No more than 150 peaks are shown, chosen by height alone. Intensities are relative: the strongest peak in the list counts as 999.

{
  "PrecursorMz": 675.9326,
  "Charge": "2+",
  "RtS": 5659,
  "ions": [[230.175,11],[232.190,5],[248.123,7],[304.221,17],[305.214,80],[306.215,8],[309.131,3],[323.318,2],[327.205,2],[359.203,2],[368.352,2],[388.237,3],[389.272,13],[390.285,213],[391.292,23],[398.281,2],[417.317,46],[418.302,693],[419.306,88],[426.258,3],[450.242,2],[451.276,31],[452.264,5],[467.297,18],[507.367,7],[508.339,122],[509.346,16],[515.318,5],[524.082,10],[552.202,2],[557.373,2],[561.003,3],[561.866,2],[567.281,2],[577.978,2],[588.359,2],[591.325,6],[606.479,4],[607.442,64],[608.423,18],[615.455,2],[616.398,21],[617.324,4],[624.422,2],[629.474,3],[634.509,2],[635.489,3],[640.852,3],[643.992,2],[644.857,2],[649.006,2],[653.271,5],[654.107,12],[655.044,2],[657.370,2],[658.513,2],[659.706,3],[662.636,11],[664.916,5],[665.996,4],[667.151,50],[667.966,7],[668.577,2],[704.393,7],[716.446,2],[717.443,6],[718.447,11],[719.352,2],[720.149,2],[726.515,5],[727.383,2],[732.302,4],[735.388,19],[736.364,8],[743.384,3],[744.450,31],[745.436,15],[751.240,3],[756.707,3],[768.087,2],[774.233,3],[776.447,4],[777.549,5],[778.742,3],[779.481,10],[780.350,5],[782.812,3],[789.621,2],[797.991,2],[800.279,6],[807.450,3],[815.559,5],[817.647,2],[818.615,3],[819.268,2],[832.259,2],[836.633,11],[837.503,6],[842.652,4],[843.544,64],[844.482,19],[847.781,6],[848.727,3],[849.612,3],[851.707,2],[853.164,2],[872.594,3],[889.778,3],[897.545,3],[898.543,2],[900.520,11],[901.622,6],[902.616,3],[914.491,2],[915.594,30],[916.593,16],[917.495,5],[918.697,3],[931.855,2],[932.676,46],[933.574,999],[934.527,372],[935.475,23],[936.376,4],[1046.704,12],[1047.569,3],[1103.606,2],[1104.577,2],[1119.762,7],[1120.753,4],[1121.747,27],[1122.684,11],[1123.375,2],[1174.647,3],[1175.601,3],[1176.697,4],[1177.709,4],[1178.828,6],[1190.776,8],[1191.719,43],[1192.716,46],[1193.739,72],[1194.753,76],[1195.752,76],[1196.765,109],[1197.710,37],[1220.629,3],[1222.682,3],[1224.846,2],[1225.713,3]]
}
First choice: [+304.2071]-IPTQVGK[+304.2071] (98%)
Modifications: a TMTpro tag on the N-terminus and a TMTpro tag on K7
Elemental formula: C49[13C]14H109N11[15N]4O16
Calculated mass: 1349.8528 Da
Share of listed intensity explained: 54%
Bond coverage: 5 of 6
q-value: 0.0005
Protein match: Rab11 family-interacting protein 1 (RAB11FIP1, Q6WKZ4)
Residues: 1272-1278
Taxon: Homo sapiens
Precursor neutral mass: 1349.851 Da
Order taken from the database: P2-T3
Peaks accounted for: 508.339 y2; 933.574 y6; 467.297 y6++; 418.302 b1; 616.398 b3; 744.450 b4; 843.544 b5; 900.520 b6; 718.447 y4-NH3; 915.594 y6-H2O; 305.214 intact tag; 306.215 intact tag M+1; 419.306 b1 M+1; 509.346 y2 M+1; 916.593 y6-H2O M+1

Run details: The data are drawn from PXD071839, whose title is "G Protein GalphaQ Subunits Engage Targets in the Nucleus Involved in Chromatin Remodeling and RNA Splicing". Source species: Homo sapiens. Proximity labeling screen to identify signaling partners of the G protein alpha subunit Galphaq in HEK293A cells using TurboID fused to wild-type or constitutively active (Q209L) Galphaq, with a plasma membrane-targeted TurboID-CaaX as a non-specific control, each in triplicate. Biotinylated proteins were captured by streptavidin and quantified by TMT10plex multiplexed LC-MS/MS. Sample conditions: strain: HEK293A; material: cells; extract: streptavidin pulldown of biotinylated proteins; multiplexed conditions: Galphaq(Q209L)-TurboID, Galphaq(wild type)-TurboID, TurboID-CaaX control. Enzyme used for proteolysis: trypsin. The measurements used Orbitrap Fusion as the mass spectrometer and CID for fragmentation.